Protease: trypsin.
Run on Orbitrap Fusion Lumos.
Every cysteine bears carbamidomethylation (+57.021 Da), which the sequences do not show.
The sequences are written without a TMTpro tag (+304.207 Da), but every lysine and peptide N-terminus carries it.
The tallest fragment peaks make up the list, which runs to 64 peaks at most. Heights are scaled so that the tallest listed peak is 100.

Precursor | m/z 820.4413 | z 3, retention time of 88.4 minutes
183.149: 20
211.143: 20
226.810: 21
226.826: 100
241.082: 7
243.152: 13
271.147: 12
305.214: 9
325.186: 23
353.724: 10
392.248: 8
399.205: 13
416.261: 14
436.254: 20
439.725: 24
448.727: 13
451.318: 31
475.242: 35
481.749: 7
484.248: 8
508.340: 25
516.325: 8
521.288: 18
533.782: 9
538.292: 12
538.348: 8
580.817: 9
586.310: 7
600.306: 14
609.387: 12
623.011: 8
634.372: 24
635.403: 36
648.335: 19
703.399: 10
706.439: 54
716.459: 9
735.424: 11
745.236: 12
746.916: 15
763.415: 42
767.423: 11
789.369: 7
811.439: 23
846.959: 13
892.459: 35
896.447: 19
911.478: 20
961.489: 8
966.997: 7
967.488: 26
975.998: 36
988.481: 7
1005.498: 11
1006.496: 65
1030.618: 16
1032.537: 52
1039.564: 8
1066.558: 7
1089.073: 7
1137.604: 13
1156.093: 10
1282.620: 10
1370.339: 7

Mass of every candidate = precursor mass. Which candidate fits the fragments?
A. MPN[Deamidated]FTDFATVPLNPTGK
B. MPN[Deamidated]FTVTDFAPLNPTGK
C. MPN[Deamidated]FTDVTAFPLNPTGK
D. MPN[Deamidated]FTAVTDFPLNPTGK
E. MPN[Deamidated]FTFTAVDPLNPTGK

D, i.e. MPN[Deamidated]FTAVTDFPLNPTGK. Compare the matched b and y ions: 9 for A, 9 for B, 10 for C, 13 for D and 9 for E.

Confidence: 95%
Identified fragments:
- y1, 451.318
- y2, 508.340
- y3, 609.387
- y4, 706.439
- y4(2+), 353.724
- y7, 1030.618
- y11(2+), 746.916
- b1, 436.254
- b3, 648.335
- b5, 896.447
- b6, 967.488
- b7, 1066.558
- b9, 1282.620
- internal PLN, 325.186
- intact tag, 305.214